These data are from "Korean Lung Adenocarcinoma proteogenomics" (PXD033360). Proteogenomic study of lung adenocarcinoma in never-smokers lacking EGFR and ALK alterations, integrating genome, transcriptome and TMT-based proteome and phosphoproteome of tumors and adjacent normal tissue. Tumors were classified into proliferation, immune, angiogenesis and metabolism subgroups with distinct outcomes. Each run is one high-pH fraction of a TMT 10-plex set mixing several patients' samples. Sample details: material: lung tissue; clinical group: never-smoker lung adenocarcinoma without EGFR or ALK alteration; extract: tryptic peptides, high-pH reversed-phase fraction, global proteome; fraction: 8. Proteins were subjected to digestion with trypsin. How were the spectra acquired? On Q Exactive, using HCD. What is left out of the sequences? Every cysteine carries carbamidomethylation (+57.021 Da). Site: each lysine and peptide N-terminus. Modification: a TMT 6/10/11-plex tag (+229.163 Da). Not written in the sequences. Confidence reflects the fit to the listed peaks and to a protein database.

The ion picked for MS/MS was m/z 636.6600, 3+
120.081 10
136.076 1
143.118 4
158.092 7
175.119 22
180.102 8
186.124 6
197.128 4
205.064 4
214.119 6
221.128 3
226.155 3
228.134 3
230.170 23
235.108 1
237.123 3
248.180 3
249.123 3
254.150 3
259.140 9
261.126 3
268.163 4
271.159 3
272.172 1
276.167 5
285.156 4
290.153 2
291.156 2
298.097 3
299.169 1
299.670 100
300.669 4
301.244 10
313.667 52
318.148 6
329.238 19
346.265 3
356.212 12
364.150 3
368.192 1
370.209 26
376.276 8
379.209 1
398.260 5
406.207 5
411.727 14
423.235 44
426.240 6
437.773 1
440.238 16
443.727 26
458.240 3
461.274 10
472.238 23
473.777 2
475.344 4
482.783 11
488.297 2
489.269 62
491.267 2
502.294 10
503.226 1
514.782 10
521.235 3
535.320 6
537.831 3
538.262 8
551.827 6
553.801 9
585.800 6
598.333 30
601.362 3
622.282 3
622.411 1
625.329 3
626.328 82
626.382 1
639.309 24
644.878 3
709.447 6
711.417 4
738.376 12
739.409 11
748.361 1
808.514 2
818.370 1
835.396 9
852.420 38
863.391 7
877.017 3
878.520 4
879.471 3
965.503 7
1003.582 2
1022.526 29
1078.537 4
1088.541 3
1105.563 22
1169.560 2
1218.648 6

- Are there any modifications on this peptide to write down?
  Yes (oxidation on M5).

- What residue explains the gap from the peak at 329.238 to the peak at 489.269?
  The observed gap, 160.031, agrees with the residue mass of cysteine (C) with carbamidomethylation, 160.031.

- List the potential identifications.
  VCHLM(ox)GINVTDFTR
Match probability: 0.99

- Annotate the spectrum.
  y1+ 175.12
y2+ 276.17
y3+ 423.24
y4+ 538.26
y5+ 639.31
y6+ 738.38
y7+ 852.42
y8+ 965.50
y9+ 1022.53
y10+ 1169.56
b1+ 329.24
b2+ 489.27
b3+ 626.33
b3++ 313.67
b4+ 739.41
b4++ 370.21
b5++ 443.73
b6++ 472.24
b8++ 585.80
y1-NH3+ 158.09
y2-NH3+ 259.14
y3-NH3+ 406.21
y4-NH3+ 521.24
y5-NH3+ 622.28
y7-NH3+ 835.40
y10-CH4SO+ 1105.56
y11-CH4SO+ 1218.65
b6-CH4SO+ 879.47
a1+ 301.24
a2+ 461.27
a3+ 598.33
a4+ 711.42
int. NV-CO 186.12
int. M(ox)G 205.06
int. NV 214.12
int. FT-CO 221.13
int. IN 228.13
int. FT 249.12
int. LM(ox) 261.13
int. GIN 285.16
int. CH 298.10
int. LM(ox)G 318.15
int. TDF 364.15
imm(F) 120.08
cleaved tag 230.17

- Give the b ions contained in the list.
  b1, b2, b3, b4, b5, b6 and b8.

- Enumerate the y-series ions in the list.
  y1, y2, y3, y4, y5, y6, y7, y8, y9 and y10.

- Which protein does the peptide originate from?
  Myosin-11 (MYH11, P35749), residues 381 to 394.

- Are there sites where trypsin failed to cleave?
  No site was missed.